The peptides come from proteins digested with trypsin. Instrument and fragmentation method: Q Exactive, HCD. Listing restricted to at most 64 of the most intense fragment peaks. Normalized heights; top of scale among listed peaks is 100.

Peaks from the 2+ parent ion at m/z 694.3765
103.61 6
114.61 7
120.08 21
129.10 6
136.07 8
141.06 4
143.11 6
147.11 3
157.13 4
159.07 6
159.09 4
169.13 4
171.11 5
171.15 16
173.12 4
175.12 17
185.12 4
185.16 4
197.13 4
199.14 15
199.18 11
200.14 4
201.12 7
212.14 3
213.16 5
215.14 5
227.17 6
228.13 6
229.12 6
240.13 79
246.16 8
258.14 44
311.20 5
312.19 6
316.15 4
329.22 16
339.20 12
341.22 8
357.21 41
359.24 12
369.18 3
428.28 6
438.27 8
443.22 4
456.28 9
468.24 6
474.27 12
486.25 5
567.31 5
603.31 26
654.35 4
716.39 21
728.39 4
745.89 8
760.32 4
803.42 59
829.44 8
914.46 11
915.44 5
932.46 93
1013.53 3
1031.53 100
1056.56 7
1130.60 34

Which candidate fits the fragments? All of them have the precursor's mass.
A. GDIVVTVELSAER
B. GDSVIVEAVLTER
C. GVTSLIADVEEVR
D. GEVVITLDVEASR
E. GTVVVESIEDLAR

Selected: E, GTVVVESIEDLAR. Ion matches (b and y): 2 for A, 1 for B, 3 for C, 1 for D and 14 for E.

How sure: 0.99
Ion assignments: 141.06 is b2-H2O+; 159.07 is b2+; 175.12 is y1+; 199.14 is internal VV; 201.12 is internal TV; 229.12 is internal VE; 240.13 is b3-H2O+; 246.16 is y2+; 258.14 is b3+; 316.15 is internal VES; 329.22 is a4+; 339.20 is b4-H2O+; 357.21 is b4+; 359.24 is y3+; 428.28 is a5+; 438.27 is b5-H2O+; 456.28 is b5+; 474.27 is y4+; 567.31 is b6-H2O+; 603.31 is y5+; 654.35 is b7-H2O+; 716.39 is y6+; 803.42 is y7+; 914.46 is y8-H2O+; 915.44 is y8-NH3+; 932.46 is y8+; 1013.53 is y9-H2O+; 1031.53 is y9+; 1130.60 is y10+